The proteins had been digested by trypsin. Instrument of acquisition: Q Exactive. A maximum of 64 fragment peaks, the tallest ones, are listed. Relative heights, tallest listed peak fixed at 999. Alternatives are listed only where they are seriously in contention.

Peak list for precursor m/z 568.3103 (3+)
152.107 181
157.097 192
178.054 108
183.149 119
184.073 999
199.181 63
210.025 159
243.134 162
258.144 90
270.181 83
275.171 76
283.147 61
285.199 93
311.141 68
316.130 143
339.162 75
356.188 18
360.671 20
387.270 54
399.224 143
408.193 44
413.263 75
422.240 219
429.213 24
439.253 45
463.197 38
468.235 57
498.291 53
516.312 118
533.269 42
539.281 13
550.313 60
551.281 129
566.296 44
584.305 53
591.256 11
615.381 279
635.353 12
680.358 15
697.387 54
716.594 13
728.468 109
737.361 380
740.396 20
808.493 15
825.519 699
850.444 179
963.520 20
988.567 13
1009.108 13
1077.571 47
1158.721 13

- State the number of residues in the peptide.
  It has 13 residues.

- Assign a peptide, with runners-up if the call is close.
  (carb)-IIEVQNLIWEFQK
Posterior probability: 0.90

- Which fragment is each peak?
  275.171 = y2 | 422.240 = y3 | 551.281 = y4 | 737.361 = y5 | 850.444 = y6 | 963.520 = y7 | 1077.571 = y8 | 157.097 = b1 | 270.181 = b2 | 399.224 = b3 | 498.291 = b4 | 740.396 = b6 | 258.144 = y2-NH3 | 533.269 = y4-H2O | 360.671 = y5-NH3(2+) | 429.213 = internal IWE | 463.197 = internal WEF | 591.256 = internal WEFQ

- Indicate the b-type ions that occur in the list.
  b1, b2, b3, b4 and b6.

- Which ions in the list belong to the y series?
  y2, y3, y4, y5, y6, y7 and y8.

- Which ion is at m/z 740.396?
  The ion b6 accounts for m/z 740.396: the first 6 residues (IIEVQN), charge 1+.